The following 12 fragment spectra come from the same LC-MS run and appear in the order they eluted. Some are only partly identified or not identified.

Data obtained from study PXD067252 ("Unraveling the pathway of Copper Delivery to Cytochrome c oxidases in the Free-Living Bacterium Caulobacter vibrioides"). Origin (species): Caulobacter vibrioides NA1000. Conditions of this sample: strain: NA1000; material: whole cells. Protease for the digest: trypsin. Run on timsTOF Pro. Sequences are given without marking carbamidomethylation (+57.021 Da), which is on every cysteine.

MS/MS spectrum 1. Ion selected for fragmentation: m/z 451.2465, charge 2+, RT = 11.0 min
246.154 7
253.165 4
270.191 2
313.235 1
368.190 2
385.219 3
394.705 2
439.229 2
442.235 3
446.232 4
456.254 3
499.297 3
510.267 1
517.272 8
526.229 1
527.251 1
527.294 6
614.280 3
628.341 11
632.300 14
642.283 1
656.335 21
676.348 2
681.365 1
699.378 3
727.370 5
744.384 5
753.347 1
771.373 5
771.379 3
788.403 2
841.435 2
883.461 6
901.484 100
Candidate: LRDAAEAR
Certainty: very high, 99%
Matched peaks:
901.484 → p
656.335 → b6
632.300 → y6
628.341 → a6
517.272 → y5
246.154 → y2
527.294 → b5
727.370 → b7
771.373 → y7-17
446.232 → y4
253.165 → b2-17
614.280 → y6-18
499.297 → a5
385.219 → b3
442.235 → p-18^2
699.378 → a7
456.254 → b4
368.190 → b3-17
394.705 → y7^2
270.191 → b2
788.403 → y7
439.229 → b4-17
510.267 → b5-17

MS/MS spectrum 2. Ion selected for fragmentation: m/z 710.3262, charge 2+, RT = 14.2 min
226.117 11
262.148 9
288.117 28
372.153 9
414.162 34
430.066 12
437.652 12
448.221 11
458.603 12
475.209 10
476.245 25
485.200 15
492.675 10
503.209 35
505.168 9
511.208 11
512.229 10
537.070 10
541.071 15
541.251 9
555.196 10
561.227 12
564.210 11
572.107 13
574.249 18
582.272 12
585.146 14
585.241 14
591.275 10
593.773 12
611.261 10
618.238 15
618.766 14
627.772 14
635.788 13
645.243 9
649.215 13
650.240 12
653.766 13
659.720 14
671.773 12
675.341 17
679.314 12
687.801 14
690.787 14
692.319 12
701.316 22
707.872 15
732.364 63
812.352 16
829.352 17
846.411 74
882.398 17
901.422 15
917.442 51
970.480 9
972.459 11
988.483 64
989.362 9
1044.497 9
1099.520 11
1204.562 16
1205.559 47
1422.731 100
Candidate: NTSEAANGAQDVSR
Certainty: very high, 99%
Matched peaks:
846.411 → y8
988.483 → y10
732.364 → y7
917.442 → y9
503.209 → b5
414.162 → b4-18
288.117 → SEA internal
476.245 → y4
701.316 → p-18^2
574.249 → b6
675.341 → y6
1204.562 → y12
485.200 → b5-18
593.773 → y12-18^2
1099.520 → y11-18
262.148 → y2
970.480 → y10-18
372.153 → GAQD internal

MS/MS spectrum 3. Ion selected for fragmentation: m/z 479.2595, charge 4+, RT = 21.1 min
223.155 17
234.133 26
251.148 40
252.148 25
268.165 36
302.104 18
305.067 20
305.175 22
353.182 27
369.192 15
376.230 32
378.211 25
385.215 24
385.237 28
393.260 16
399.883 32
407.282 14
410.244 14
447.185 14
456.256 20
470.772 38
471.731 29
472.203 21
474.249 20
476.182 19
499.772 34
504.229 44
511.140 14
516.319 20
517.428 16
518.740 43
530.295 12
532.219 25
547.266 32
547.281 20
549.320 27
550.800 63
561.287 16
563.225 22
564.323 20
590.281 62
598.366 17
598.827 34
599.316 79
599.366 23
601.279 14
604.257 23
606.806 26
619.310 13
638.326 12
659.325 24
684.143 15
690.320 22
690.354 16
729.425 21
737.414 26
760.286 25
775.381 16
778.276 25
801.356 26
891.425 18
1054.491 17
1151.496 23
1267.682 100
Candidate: LHAIVTKPYGEDSEAKR
Certainty: high, 90%
Matched peaks:
518.740 → y9-18^2
251.148 → b2
353.182 → y6^2
252.148 → y4^2
516.319 → b5-18
891.425 → y8
223.155 → a2
1054.491 → y9

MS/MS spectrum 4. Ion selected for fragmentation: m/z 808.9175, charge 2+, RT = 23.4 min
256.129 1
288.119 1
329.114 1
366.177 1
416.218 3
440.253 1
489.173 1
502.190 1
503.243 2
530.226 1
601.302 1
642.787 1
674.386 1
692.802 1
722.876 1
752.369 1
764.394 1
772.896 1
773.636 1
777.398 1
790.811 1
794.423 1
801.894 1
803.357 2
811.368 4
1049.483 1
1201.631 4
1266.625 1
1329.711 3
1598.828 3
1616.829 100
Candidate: TADKSPVKNDDLWK
Certainty: high, 90%
Matched peaks:
1616.829 → p
1201.631 → y10
1329.711 → y11
416.218 → b4
503.243 → b5
722.876 → y12^2
601.302 → y10^2
288.119 → b3
1266.625 → b12-18

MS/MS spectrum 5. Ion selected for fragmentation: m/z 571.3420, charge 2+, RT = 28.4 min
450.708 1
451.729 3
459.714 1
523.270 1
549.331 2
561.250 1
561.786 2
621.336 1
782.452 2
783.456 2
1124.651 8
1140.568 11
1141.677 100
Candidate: RGGTGLGLAIAR
Certainty: low, 60%
Could also be: something else [low, 40%]
Matched peaks:
1141.677 → p
783.456 → b9

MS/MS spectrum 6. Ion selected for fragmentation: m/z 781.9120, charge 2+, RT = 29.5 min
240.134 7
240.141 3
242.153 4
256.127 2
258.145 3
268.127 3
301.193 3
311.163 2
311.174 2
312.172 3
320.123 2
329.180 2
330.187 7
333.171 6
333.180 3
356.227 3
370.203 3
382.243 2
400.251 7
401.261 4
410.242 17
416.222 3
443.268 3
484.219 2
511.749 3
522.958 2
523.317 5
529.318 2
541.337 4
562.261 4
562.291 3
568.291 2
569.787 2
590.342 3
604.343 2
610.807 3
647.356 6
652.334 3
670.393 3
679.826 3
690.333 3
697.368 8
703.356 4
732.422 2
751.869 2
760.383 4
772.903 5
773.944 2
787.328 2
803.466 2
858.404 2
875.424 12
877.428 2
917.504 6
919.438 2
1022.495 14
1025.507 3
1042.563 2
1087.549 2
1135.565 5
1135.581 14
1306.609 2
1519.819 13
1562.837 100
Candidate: AVASVLFDGGGKQDAK
Certainty: high, 90%
Matched peaks:
410.242 → b5-18
1135.581 → y11
1022.495 → y10
875.424 → y9
240.134 → VAS-18 internal
772.903 → p-18^2
523.317 → b6-18
541.337 → b6
760.383 → y8
242.153 → b3
670.393 → b7-18
652.334 → y13-18^2
333.180 → y3
258.145 → VAS internal
511.749 → y10^2
329.180 → b4
568.291 → y11^2
311.174 → b4-18
320.123 → FDG internal
858.404 → y9-17

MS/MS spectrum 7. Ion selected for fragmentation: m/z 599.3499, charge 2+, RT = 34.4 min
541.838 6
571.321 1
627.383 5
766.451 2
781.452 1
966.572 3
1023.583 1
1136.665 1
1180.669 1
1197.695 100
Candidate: DVSLRPILER
Certainty: high, 90%
Matched peaks:
1197.695 → p
541.838 → y9^2
627.383 → y5
966.572 → y8-17
766.451 → y6-17
571.321 → b5
1023.583 → b9
781.452 → b7

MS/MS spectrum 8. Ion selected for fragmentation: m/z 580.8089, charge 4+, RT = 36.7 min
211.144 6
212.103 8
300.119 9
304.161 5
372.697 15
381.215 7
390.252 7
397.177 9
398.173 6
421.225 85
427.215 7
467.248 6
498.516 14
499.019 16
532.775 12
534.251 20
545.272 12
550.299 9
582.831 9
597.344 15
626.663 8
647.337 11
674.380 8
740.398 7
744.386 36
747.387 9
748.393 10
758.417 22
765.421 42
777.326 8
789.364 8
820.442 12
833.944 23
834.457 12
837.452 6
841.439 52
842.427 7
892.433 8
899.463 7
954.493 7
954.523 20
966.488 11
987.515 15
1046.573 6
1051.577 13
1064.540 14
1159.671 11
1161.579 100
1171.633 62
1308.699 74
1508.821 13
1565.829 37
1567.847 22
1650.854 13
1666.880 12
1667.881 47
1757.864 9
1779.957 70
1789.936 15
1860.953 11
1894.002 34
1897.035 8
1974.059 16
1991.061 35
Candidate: DTLPNLTGTVHAWRPQGSLTR
Certainty: very high, 99%
Matched peaks:
1308.699 → y11
1779.957 → y16
1171.633 → y10
1565.829 → y14
1991.061 → y18
1894.002 → y17
833.944 → y15^2
758.417 → y7
987.515 → y18-17^2
1064.540 → b20-18^2
1508.821 → y13
1666.880 → y15
966.488 → b18^2
740.398 → y7-18
427.215 → b4

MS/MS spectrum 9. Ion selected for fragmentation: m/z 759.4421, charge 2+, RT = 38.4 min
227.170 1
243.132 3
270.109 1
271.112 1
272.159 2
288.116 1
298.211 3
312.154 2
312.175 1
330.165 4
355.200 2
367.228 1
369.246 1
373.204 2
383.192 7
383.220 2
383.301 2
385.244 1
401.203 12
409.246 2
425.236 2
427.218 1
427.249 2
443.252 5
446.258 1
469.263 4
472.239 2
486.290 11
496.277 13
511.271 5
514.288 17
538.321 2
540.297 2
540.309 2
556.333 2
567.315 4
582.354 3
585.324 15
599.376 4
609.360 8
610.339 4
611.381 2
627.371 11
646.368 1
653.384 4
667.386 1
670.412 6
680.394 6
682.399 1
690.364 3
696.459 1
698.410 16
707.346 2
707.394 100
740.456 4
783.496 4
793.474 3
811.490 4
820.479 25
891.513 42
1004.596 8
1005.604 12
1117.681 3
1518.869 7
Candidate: LASELLALPVGAAHR
Certainty: very high, 99%
Matched peaks:
707.394 → y7
891.513 → y9
820.479 → y8
514.288 → b5
698.410 → b7
496.277 → b5-18
401.203 → b4
627.371 → b6
486.290 → a5
609.360 → b6-18
1004.596 → y10
383.192 → b4-18
680.394 → b7-18
670.412 → a7
443.252 → SELL internal
511.271 → y5
330.165 → SEL internal
811.490 → b8
599.376 → a6
783.496 → a8
610.339 → y6
793.474 → b8-18
1117.681 → y11
243.132 → EL internal
298.211 → LLA internal
690.364 → y7-17
383.220 → y3
373.204 → a4
312.154 → SEL-18 internal
272.159 → b3
667.386 → y13^2
446.258 → y9^2
270.109 → ASE-18 internal
288.116 → ASE internal
312.175 → y2

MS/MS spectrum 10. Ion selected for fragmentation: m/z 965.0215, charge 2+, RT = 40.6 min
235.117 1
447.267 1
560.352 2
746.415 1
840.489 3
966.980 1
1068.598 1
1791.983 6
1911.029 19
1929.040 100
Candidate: HPLVLGEDEVPAAALLER
Certainty: high, 90%
Matched peaks:
1929.040 → p
1791.983 → y17
840.489 → y8
560.352 → b5
447.267 → b4
746.415 → b7
1068.598 → y10
235.117 → b2

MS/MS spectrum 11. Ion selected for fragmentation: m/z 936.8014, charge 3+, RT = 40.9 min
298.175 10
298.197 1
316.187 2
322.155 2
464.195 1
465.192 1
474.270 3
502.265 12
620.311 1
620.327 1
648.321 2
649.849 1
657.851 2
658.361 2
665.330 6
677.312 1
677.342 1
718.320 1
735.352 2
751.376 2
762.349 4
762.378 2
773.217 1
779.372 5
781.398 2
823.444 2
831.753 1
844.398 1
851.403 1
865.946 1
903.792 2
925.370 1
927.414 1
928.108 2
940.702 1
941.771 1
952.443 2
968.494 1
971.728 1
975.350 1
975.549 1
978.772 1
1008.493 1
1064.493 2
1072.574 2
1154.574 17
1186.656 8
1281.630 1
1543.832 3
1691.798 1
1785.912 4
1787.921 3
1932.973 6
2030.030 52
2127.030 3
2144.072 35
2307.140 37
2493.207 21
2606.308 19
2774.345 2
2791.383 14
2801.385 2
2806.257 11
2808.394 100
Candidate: TTLWYNPFGGQTQQPGGLTDRLETK
Certainty: high, 90%
Matched peaks:
2808.394 → p
2030.030 → y19
2307.140 → y21
2144.072 → y20
2493.207 → y22
2606.308 → y23
502.265 → b4
298.175 → b3-18
1186.656 → y11
665.330 → b5
1932.973 → y18
779.372 → b6
762.349 → b6-17
1785.912 → y17
474.270 → a4
2127.030 → y20-17
316.187 → b3
1072.574 → y10-17
657.851 → y12^2
751.376 → a6
464.195 → WYN internal
975.549 → y8

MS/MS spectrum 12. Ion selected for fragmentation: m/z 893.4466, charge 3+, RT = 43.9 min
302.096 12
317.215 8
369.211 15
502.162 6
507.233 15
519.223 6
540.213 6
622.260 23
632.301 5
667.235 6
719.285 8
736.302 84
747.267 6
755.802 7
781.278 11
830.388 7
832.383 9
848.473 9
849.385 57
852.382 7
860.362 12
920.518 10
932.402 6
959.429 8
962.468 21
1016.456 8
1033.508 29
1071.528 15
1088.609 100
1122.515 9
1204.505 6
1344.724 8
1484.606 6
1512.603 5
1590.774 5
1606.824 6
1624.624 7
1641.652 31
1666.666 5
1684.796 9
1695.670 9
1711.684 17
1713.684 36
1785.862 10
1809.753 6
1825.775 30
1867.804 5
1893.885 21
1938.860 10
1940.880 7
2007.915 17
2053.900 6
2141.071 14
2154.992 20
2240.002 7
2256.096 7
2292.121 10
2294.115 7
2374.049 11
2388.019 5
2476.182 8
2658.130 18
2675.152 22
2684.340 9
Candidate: VVSTPCWELFDQQPAAYQAAVIGK
Certainty: high, 90%
Matched peaks:
1088.609 → y11
369.211 → b4-18
2292.121 → y20
920.518 → y9
1344.724 → y13
959.429 → b8
317.215 → y3
830.388 → b7
1606.824 → y15
Likely interfering peptide: ADDMSFNPTRDDFEALLNDSMGGR/3 at m/z 892.06, with b3 302.096, y5 507.233, y6 622.260, b6 667.235, y7 736.302, b7 781.278, y8 849.385, y9 962.468, y10 1033.508, b13 1512.603, b14 1641.652, b16 1825.775, y17 1893.885, b17 1938.860, y18 2007.915, y19 2154.992